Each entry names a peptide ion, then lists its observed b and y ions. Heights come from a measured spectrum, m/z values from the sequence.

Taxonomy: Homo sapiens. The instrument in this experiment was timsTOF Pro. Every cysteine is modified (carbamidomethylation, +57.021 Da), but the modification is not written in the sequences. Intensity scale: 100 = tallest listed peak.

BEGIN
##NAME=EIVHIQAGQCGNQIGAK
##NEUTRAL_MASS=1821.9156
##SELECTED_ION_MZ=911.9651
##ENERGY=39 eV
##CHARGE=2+
# Ion m/z,Rel. Int.,annotation
275.17,78,y3
479.26,100,b4
592.35,95,b5
791.44,72,b7
847.41,86,y8
848.46,59,b8
1103.53,53,y11
1136.55,57,b10
1193.57,60,b11
1231.58,11,y12
END

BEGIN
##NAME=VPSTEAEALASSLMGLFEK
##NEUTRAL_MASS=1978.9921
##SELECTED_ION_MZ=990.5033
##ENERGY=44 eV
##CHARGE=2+
# Ion m/z,Rel. Int.,annotation
284.16,46,b3
385.21,71,b4
423.22,72,y3
514.25,44,b5
593.33,40,y5
714.33,100,b7
785.37,64,b8
837.45,56,y7
898.45,38,b9
969.49,46,b10
1082.56,35,y10
1256.64,53,b13
1266.68,52,y12
1395.72,13,y13
1466.76,34,y14
END

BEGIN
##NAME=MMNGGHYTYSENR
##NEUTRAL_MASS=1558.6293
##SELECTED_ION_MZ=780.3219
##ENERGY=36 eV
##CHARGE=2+
# Ion m/z,Rel. Int.,annotation
289.16,84,y2
418.20,55,y3
628.23,85,b6
668.30,44,y5
769.35,62,y6
791.30,70,b7
932.41,100,y7
1069.47,79,y8
1126.49,64,y9
1183.51,29,y10
1428.60,32,y12
END

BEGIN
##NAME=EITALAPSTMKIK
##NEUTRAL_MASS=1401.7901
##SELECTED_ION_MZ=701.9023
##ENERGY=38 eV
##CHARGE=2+
# Ion m/z,Rel. Int.,annotation
344.18,27,b3
415.22,66,b4
519.33,23,y4
528.30,44,b5
707.41,40,y6
804.46,100,y7
875.50,34,y8
988.59,24,y9
1059.62,18,y10
1160.67,33,y11
END

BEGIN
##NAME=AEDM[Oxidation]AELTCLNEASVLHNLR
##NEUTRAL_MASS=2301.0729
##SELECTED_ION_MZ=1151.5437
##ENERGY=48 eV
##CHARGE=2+
# Ion m/z,Rel. Int.,annotation
463.15,97,b4
539.30,86,y4
652.39,42,y5
751.46,100,y6
838.49,68,y7
877.36,67,b8
909.53,53,y8
1038.57,82,y9
1152.61,94,y10
1265.70,87,y11
END

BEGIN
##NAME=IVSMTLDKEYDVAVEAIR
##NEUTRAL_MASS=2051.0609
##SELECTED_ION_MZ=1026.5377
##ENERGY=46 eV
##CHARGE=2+
# Ion m/z,Rel. Int.,annotation
658.39,83,y6
757.46,83,y7
760.39,48,b7
872.48,77,y8
888.49,66,b8
1017.53,36,b9
1035.55,17,y9
1164.59,62,y10
1407.71,100,y12
END

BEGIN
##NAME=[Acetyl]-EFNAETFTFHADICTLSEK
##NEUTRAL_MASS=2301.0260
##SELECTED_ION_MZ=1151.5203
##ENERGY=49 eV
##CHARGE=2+
# Ion m/z,Rel. Int.,annotation
433.17,63,b3
633.25,100,b5
737.35,51,y6
850.43,16,y7
965.46,41,y8
1036.50,64,y9
1173.56,63,y10
1266.54,60,b10
END

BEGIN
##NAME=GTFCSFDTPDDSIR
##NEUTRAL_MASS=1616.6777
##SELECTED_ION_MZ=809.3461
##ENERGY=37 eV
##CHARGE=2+
# Ion m/z,Rel. Int.,annotation
490.26,69,y4
700.28,40,b6
702.34,59,y6
803.39,64,y7
916.35,98,b8
918.42,88,y8
1065.48,43,y9
1152.52,100,y10
1312.55,50,y11
END

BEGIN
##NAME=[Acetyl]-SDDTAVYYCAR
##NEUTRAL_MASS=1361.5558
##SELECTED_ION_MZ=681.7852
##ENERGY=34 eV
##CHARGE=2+
# Ion m/z,Rel. Int.,annotation
245.08,87,b2
360.10,53,b3
406.19,100,y3
461.15,64,b4
532.19,69,b5
569.25,51,y4
732.31,64,y5
831.38,46,y6
902.42,53,y7
1003.47,43,y8
1118.49,41,y9
END

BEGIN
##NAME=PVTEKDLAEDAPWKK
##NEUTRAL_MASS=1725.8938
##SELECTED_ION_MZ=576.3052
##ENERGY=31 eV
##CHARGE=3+
# Ion m/z,Rel. Int.,annotation
392.22,65,b7^2
427.73,100,b8^2
461.29,60,y3
558.34,74,y4
629.38,47,y5
650.85,47,y11^2
744.40,34,y6
765.89,58,y13^2
783.42,39,b7
815.43,39,y14^2
854.46,12,b8
873.45,79,y7
944.48,30,y8
1057.57,56,y9
1172.59,29,y10
END

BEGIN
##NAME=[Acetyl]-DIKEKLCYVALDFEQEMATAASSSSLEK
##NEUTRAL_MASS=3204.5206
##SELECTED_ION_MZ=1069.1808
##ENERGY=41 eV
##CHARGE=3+
# Ion m/z,Rel. Int.,annotation
389.24,66,y3
476.27,57,y4
650.34,54,y6
688.37,86,b11^2
720.34,65,y14^2
737.37,6,y7
745.88,44,b12^2
808.40,34,y8
819.42,30,b13^2
879.44,44,y9
947.97,39,b15^2
980.49,26,y10
1012.49,70,b16^2
1051.53,39,y11
1078.01,100,b17^2
1113.53,34,b18^2
1164.05,53,b19^2
1182.57,25,y12
1191.61,43,b9
1278.60,29,b22^2
1311.61,24,y13
1375.73,41,b11
1490.76,23,b12
END

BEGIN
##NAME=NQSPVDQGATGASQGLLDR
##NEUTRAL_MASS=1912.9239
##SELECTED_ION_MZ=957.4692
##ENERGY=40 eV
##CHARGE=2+
# Ion m/z,Rel. Int.,annotation
330.14,20,b3
403.23,87,y3
526.26,75,b5
573.34,100,y5
641.29,51,b6
701.39,77,y6
769.35,47,b7
788.43,33,y7
859.46,21,y8
897.41,49,b9
916.48,84,y9
998.45,50,b10
1017.53,76,y10
1055.48,46,b11
1088.57,54,y11
1126.51,26,b12
1145.59,81,y12
1213.54,11,b13
1273.65,58,y13
1388.68,63,y14
END